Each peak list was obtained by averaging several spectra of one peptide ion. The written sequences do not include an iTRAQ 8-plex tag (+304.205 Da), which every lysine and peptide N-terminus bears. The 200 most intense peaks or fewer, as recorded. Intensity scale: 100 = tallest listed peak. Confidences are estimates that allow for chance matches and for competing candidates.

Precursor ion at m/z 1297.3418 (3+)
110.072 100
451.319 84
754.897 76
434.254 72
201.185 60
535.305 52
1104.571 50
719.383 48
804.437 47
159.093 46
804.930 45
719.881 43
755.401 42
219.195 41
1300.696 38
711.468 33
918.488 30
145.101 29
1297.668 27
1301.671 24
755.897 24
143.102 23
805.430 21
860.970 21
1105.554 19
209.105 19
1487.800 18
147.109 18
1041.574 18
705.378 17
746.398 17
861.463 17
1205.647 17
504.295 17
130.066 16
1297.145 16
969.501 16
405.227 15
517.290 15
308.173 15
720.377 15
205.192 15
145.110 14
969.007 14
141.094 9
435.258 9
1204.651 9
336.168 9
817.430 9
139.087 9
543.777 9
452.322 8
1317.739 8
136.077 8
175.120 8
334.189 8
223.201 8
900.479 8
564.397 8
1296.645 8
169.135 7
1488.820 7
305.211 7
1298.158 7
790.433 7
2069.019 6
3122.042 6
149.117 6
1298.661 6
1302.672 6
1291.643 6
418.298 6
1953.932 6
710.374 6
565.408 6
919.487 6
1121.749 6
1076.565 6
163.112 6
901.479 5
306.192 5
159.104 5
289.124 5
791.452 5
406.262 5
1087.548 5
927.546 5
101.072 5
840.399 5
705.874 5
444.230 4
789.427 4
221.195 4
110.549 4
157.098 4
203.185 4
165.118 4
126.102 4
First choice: ETPNATWPVHAVITN[Deamidated]STYDGLLYNTDFIK
P(correct): 99%
Lower-ranked matches: none
PTMs: deamidation on N15 | Chemical formula: C164[13C]14H269N41[15N]2O54 | Protein match: Inducible lysine decarboxylase (cadA, P0A9H3)
Annotated peaks:
451.319: y1
564.397: y2
711.468: y3
927.546: y5
1041.574: y6
1204.651: y7
1317.739: y8
1487.800: y10
2069.019: y15
434.254: b1
535.305: b2
746.398: b4
817.430: b5
918.488: b6
1104.571: b7
1300.696: b9
719.383: b10 2+
754.897: b11 2+
804.437: b12 2+
860.970: b13 2+
969.007: b15 2+
405.227: y4-NH3 2+
1076.565: y16-H2O 2+
517.290: b2-H2O
900.479: b6-H2O
1087.548: b7-NH3
710.374: b10-H2O 2+
406.262: a1
1291.643: precursor-NH3 3+
209.105: internal-HA
308.173: internal-VHA
334.189: internal-PVH
504.295: internal-PVHAV
110.072: imm H
136.077: imm Y
159.093: imm W
305.211: cleaved tag
435.258: b1 isotope
452.322: y1 isotope
565.408: y2 isotope
719.881: b10 2+ isotope
720.377: b10 2+ 2nd isotope
755.401: b11 2+ isotope
755.897: b11 2+ 2nd isotope
804.930: b12 2+ isotope
805.430: b12 2+ 2nd isotope
861.463: b13 2+ isotope
901.479: b6-H2O isotope
919.487: b6 isotope
969.501: b15 2+ isotope
1488.820: y10 isotope

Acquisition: The sample under study is from Escherichia coli. Note that fragmentation was by HCD.